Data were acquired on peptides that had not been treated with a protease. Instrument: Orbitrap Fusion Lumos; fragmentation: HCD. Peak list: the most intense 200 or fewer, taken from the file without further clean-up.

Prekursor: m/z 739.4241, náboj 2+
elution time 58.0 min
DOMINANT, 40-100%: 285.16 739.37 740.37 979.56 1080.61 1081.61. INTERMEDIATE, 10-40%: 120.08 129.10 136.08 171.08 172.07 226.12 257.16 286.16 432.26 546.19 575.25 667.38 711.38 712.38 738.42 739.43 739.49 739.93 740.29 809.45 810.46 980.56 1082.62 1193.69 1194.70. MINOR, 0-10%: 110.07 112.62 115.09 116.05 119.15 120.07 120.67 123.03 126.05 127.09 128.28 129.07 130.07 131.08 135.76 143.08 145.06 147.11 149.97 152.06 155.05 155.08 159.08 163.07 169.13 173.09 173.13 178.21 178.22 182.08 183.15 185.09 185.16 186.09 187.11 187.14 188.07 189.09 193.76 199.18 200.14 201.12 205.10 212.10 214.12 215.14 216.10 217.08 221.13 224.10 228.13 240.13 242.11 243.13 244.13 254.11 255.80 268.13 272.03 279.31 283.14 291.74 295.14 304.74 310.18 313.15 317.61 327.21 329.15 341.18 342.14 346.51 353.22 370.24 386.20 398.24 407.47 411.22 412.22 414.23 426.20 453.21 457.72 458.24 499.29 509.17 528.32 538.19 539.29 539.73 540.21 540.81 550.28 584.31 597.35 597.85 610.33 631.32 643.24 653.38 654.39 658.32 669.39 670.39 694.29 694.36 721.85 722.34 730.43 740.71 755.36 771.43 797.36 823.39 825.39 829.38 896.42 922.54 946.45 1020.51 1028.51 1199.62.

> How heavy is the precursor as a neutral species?
Result 1476.834 Da; calc: (m/z − 1.00728) × 2.

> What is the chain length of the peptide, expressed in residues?
The peptide is 15 residues long.

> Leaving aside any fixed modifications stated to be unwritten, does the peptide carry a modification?
None.

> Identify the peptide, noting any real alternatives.
GNLITGLAAGAKTYK (0.99)

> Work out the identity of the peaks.
115.09,internal-AA-CO
129.07,internal-AG
129.10,y1-H2O
131.08,internal-TG-CO
136.08,Y immonium
143.08,internal-AA
147.11,y1
155.05,b2-NH3
159.08,internal-TG
172.07,b2
187.14,internal-IT-CO
200.14,internal-AK
215.14,internal-IT
228.13,internal-NL
257.16,a3
268.13,b3-NH3
285.16,b3
286.16,b3 isotope
310.18,y2
370.24,a4
398.24,b4
411.22,y3
499.29,b5
539.29,b6-NH3
540.81,y11(2+)
597.35,y12(2+)
597.85,y12(2+) isotope
667.38,y6
669.39,b7
809.45,y8
810.46,y8 isotope
922.54,y9
979.56,y10
980.56,y10 isotope
1080.61,y11
1081.61,y11 isotope
1082.62,y11 2nd isotope
1193.69,y12
1194.70,y12 isotope

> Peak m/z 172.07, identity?
The peak at m/z 172.07 belongs to b2, i.e. the first 2 residues (GN), charge 1+.

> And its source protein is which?
Carbamoyl-phosphate synthase [ammonia], mitochondrial (CPS1, P31327), residues 296 to 310.